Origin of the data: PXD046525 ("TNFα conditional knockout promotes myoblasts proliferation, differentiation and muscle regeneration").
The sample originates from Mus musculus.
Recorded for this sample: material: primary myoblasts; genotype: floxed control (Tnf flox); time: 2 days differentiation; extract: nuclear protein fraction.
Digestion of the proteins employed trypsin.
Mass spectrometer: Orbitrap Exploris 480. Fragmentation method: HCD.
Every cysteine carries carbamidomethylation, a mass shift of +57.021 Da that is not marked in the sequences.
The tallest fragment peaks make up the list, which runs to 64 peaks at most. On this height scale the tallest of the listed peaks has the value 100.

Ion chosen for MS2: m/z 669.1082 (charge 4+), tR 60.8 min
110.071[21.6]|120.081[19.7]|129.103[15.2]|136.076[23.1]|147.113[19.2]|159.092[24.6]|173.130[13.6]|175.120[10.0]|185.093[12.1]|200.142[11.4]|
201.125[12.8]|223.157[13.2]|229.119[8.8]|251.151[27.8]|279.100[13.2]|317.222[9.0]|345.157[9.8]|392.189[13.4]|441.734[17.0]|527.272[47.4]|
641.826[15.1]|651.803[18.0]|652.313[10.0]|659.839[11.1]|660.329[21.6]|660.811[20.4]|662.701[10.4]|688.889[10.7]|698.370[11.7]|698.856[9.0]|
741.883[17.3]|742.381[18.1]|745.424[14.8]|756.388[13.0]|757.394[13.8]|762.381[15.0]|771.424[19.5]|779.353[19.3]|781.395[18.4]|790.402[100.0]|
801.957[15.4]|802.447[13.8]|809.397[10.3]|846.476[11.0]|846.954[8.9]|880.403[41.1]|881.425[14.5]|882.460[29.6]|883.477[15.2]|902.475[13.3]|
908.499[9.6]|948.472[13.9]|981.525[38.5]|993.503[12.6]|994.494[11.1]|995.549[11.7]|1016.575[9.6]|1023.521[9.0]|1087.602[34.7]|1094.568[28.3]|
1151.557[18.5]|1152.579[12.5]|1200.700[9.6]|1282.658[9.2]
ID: VPKPTTEEVLPSLTSADHPLEDGLK
Assignment confidence: 99%
Explained intensity: 42%; Cleavages seen: 12 of 24; Protein's organism: Mus musculus; Residues whose order the peaks leave open: V1-E8, T14-S15, P19-D22, G23-L24
Peak labels: [(147.113, "y1+"), (317.222, "y3+"), (771.424, "y7+"), (908.499, "y8+"), (1023.521, "y9+"), (1094.568, "y10+"), (1282.658, "y12+"), (641.826, "y12++"), (698.370, "y13++"), (741.883, "y14++"), (790.402, "y15++"), (527.272, "y15+++"), (846.954, "y16++"), (882.460, "b8+"), (441.734, "b8++"), (981.525, "b9+"), (883.477, "b17++"), (129.103, "y1-H2O+"), (781.395, "y15-H2O++"), (110.071, "immonium H"), (742.381, "y14++ isotope")]